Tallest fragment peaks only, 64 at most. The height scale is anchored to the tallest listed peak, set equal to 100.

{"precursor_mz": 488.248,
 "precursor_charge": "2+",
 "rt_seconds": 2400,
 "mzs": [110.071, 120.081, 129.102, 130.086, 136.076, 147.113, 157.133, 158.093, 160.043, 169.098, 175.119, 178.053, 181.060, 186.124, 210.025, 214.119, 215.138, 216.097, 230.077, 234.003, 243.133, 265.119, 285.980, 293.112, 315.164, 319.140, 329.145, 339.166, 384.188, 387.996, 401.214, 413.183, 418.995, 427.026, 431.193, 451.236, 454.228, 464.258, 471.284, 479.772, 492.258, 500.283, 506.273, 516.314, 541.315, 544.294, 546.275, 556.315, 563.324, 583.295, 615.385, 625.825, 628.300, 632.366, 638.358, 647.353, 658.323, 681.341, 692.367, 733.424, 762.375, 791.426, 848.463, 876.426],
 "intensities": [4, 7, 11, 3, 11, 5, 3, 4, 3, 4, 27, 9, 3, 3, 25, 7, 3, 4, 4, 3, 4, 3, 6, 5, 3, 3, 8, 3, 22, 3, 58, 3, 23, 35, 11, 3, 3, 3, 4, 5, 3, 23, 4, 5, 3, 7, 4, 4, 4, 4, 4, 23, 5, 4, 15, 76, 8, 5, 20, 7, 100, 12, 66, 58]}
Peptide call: VNDFVPER
Posterior probability: 0.99
Molecular formula: C43H66N12O14
Explained intensity: 49%
Cleavages seen: 6 of 7
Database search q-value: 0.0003
Precursor neutral mass: 974.481 Da
Order not fixed by the main ion series: P6-E7
Peak annotations:
- y1, 175.119
- y3, 401.214
- y4, 500.283
- y5, 647.353
- y6, 762.375
- y7, 876.426
- b2, 214.119
- b3, 329.145
- y1-NH3, 158.093
- y3-NH3, 384.188
- a2, 186.124
- internal ND, 230.077
- imm. F, 120.081

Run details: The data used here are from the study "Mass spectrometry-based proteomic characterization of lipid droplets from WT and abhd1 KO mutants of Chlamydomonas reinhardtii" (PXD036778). Sample from Chlamydomonas reinhardtii. Sample conditions: material: isolated lipid droplets; treatment: nitrogen starvation; genotype: abhd1-2 knockout. Enzyme used for proteolysis: trypsin. The instrument was Q Exactive HF.